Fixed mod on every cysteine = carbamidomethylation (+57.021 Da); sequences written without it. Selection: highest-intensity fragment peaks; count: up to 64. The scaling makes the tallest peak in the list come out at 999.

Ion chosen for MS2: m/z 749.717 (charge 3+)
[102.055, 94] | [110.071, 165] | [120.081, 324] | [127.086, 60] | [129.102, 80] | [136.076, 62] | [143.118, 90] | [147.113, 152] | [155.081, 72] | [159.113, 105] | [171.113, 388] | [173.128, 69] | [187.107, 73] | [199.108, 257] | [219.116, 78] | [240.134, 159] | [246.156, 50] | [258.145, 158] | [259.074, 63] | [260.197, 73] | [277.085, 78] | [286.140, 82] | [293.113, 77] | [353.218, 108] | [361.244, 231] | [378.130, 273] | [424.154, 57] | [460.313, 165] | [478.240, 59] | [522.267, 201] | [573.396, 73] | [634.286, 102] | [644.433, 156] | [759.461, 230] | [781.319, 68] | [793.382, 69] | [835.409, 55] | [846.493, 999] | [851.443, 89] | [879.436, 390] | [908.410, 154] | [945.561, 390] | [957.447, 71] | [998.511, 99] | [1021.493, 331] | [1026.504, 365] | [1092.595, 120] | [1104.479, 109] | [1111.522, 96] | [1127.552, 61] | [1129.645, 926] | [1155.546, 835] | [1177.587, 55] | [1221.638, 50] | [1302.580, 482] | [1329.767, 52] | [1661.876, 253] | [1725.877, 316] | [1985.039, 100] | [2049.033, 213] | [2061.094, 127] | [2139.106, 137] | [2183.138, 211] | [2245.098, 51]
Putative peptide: unknown
Neutral mass: 2246.129 Da

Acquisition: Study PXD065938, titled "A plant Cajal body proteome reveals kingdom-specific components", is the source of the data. The sample was prepared from Nicotiana benthamiana. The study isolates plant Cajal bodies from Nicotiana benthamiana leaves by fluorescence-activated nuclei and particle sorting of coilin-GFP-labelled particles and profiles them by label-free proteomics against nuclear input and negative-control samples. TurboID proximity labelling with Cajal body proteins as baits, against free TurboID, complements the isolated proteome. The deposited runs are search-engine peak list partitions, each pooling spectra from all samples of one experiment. Recorded for this sample: material: leaf nuclear fractions and isolated Cajal bodies; extract: fluorescence-activated sorted nuclei and particles, crosslink reversed; method: label-free, Orbitrap Exploris 480, top20 HCD; pooled peak list. Digestion protease: trypsin. These are deconvoluted peaks, so an ion of higher charge, the precursor included, can appear at its 1+ m/z.